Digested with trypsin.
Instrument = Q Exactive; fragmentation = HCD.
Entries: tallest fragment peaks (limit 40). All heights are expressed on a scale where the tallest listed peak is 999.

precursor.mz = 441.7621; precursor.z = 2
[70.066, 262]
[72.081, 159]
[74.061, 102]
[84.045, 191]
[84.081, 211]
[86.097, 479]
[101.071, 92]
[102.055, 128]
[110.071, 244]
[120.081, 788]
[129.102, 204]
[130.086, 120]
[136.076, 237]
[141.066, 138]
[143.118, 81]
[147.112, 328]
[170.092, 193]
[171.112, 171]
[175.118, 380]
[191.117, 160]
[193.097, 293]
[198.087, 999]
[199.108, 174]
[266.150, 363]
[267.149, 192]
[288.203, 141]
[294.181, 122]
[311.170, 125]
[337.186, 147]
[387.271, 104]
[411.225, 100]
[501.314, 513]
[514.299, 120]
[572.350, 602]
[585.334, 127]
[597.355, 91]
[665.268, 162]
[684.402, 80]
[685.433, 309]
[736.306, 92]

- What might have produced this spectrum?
  [+26.0157]-GNLANVIR
Probability: 0.85
Alternatives: none close

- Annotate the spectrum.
  72.08 (immonium V); 84.05 (b1); 86.10 (immonium L/I); 170.09 (a2); 175.12 (y1); 198.09 (b2); 288.20 (y2); 311.17 (b3); 387.27 (y3); 501.31 (y4); 572.35 (y5); 685.43 (y6)

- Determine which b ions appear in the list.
  b1, b2 and b3.

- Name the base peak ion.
  The identity of the m/z 198.087 peak is b2: the first 2 residues (GN), charge 1+.

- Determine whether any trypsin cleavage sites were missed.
  No missed cleavages.

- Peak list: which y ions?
  y1, y2, y3, y4, y5 and y6.